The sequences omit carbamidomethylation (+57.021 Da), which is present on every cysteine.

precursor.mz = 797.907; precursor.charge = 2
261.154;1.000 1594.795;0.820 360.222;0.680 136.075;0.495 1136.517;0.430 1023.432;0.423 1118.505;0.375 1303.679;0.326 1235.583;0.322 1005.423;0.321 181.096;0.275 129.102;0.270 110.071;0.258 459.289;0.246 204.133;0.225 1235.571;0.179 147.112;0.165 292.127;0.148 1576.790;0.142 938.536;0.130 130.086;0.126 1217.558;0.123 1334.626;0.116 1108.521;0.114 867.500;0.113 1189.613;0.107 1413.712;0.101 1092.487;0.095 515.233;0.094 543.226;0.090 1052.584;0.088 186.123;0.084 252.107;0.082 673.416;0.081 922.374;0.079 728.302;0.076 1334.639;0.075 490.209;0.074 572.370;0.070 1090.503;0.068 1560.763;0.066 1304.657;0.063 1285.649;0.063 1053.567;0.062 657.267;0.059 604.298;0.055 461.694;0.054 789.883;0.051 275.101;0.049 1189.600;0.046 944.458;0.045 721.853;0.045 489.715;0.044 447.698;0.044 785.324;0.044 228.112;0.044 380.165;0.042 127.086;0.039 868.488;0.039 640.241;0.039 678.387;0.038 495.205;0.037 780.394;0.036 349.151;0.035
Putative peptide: YQGGHNAGHTLVVGGK [0.99]
Modifications: none | Cleavages seen: 13 of 15 | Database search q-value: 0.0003 | Residues the ladder does not order: Y1-Q2, G4-H5
Labelled peaks: 261.154 [y3]; 1594.795 [prec]; 360.222 [y4]; 136.075 [immonium Y]; 1136.517 [b11]; 1023.432 [b10]; 1118.505 [b11-H2O]; 1303.679 [y14]; 1235.583 [b12]; 1005.423 [b10-H2O]; 129.102 [y1-H2O]; 110.071 [immonium H]; 459.289 [y5]; 204.133 [y2]; 147.112 [y1]; 292.127 [b2]; 938.536 [y10]; 130.086 [y1-NH3]; 1217.558 [b12-H2O]; 1108.521 [a11]; 867.500 [y9]; 1413.712 [y15-H2O]; 515.233 [a5]; 543.226 [b5]; 1052.584 [y11]; 186.123 [y2-H2O]; 252.107 [internal HN]; 673.416 [y7]; 922.374 [b9]; 728.302 [b7]; 1334.639 [b13]; 572.370 [y6]; 1285.649 [y14-H2O]; 657.267 [b6]; 461.694 [b9(2+)]; 275.101 [b2-NH3]; 785.324 [b8]; 380.165 [internal QGGH]; 640.241 [b6-NH3]; 349.151 [b3]

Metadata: Protease: trypsin. Instrument: Q Exactive. Fragment peaks have been charge-reduced to 1+ wherever their charge could be determined.